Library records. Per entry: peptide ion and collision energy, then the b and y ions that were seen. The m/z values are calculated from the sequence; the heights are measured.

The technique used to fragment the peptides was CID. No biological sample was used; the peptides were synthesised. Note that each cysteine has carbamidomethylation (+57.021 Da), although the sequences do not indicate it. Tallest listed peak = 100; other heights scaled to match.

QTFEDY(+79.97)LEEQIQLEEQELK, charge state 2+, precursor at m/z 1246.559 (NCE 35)
389.239,3 y3+
506.225,1 b4+
517.298,9 y4+
621.251,2 b5+
629.338,7 y10++
646.341,35 y5+
758.380,4 y12++
775.383,61 y6+
864.281,5 b6+
888.467,64 y7+
977.365,6 b7+
993.951,2 y15++
1016.526,100 y8+
1058.472,2 y16++
1106.408,9 b8+
1129.610,65 y9+
1132.006,7 y17++
1182.530,6 y18++
1235.450,3 b9+
1257.668,40 y10+
1363.509,11 b10+
1386.711,62 y11+
1476.593,20 b11+
1515.754,37 y12+
1604.652,11 b12+
1628.838,20 y13+
1717.736,12 b13+
1846.778,11 b14+
1871.867,11 y14+
1975.821,3 b15+
1986.894,6 y15+

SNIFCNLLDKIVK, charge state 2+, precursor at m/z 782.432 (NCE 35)
246.181,11 y2+
315.166,23 b3+
358.239,3 y6++
359.265,15 y3+
414.781,3 y7++
462.235,12 b4+
471.803,3 y8++
487.360,100 y4+
551.818,12 y9++
602.387,32 y5+
603.303,27 b10++
622.265,9 b5+
625.352,95 y10++
659.845,9 b11++
681.894,77 y11++
709.379,9 b12++
715.471,38 y6+
736.308,18 b6+
738.916,36 y12++
828.555,23 y7+
849.392,24 b7+
942.598,51 y8+
962.476,22 b8+
1077.503,65 b9+
1102.629,91 y9+
1205.598,20 b10+
1249.697,81 y10+
1318.682,58 b11+
1362.781,5 y11+
1417.751,54 b12+

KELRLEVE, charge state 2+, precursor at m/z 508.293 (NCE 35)
148.060,7 y1+
247.129,17 y2+
258.145,3 b2+
320.711,2 b5++
371.229,5 b3+
385.232,17 b6++
434.766,100 b7++
444.245,9 y7++
489.255,3 y4+
527.330,8 b4+
640.414,6 b5+
645.357,9 y5+
758.441,55 y6+
769.457,31 b6+
868.525,29 b7+
887.483,91 y7+

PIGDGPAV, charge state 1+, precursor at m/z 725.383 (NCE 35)
211.144,2 b2+
268.166,6 b3+
286.176,18 y3+
343.198,27 y4+
383.193,100 b4+
440.214,29 b5+
458.225,11 y5+
515.246,73 y6+
537.267,4 b6+
608.304,57 b7+
628.330,15 y7+

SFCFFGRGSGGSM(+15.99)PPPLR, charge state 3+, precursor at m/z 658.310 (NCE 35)
235.108,5 b2+
241.658,2 y4++
288.203,3 y2+
290.184,28 y5++
363.702,11 y6++
385.256,4 y3+
395.138,9 b3+
407.218,3 y7++
435.729,2 y8++
451.703,5 b7++
464.239,9 y9++
480.213,4 b8++
482.309,11 y4+
507.755,3 y10++
523.729,7 b9++
536.266,9 y11++
542.207,6 b4+
552.240,6 b10++
579.361,100 y5+
580.751,69 b11++
614.317,16 y12++
624.267,16 b12++
642.828,25 y13++
689.275,61 b5+
697.784,56 b13++
716.362,28 y14++
726.397,9 y6+
746.297,8 b6+
789.896,38 y15++
794.837,3 b15++
813.429,10 y7+
843.364,4 b16++
870.450,47 y8+
899.906,5 b17++
902.398,13 b7+
927.472,5 y9+
943.445,2 y17++
959.419,3 b8+
1046.451,5 b9+
1071.525,3 y11+
1103.473,3 b10+
1160.494,5 b11+
1247.526,4 b12+
1394.562,4 b13+

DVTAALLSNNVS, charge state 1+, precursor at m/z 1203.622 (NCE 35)
571.309,3 b6+
633.320,2 y6+
684.393,9 b7+
746.404,2 y7+
771.425,4 b8+
817.441,1 y8+
885.468,1 b9+
989.526,2 y10+
999.511,13 b10+
1098.579,100 b11+

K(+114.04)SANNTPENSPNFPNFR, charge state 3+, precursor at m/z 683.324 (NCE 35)
267.145,2 y4++
322.187,3 y2+
330.177,3 b2+
340.679,9 y5++
365.678,3 b6++
401.214,4 b3+
436.230,3 y3+
446.227,80 y7++
478.725,3 b8++
489.743,13 y8++
515.257,5 b4+
533.283,100 y4+
535.747,9 b9++
546.765,8 y9++
579.263,55 b10++
611.286,2 y10++
627.789,3 b11++
629.300,12 b5+
659.812,75 y11++
680.352,1 y5+
710.336,14 y12++
730.348,65 b6+
758.345,40 b13++
767.358,2 y13++
794.394,11 y6+
806.871,1 b14++
824.379,4 y14++
859.898,4 y15++
863.893,2 b15++
891.447,92 y7+
903.414,1 y16++
937.427,7 b16++
956.443,15 b8+
978.479,11 y8+
1070.486,9 b9+
1092.522,7 y9+
1157.518,22 b10+
1221.565,1 y10+
1318.617,5 y11+